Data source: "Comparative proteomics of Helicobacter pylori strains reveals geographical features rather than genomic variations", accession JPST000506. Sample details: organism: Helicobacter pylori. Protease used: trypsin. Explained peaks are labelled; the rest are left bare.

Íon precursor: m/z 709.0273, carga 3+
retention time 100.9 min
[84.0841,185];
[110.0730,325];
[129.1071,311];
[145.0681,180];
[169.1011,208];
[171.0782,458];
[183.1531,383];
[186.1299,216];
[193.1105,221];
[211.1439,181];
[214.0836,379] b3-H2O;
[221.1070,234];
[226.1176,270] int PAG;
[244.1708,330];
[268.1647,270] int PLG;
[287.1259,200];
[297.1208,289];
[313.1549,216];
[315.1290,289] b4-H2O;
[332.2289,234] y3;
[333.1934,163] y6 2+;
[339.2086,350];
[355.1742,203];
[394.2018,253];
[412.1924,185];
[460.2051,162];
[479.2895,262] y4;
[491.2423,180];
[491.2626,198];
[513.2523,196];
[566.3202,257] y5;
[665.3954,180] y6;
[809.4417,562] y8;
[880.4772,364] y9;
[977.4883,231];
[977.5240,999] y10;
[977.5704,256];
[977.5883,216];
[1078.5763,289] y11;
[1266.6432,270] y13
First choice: SGSTPLGASTSTTPAGSVSFGKK, probability 90%
Calculated monoisotopic mass: 2124.0699 Da
Precursor error: -4.6 ppm
Cleavages seen: 9 of 22
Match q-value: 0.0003
Order taken from the database: S1-T10, S11-T12, G16-S17, G21-K23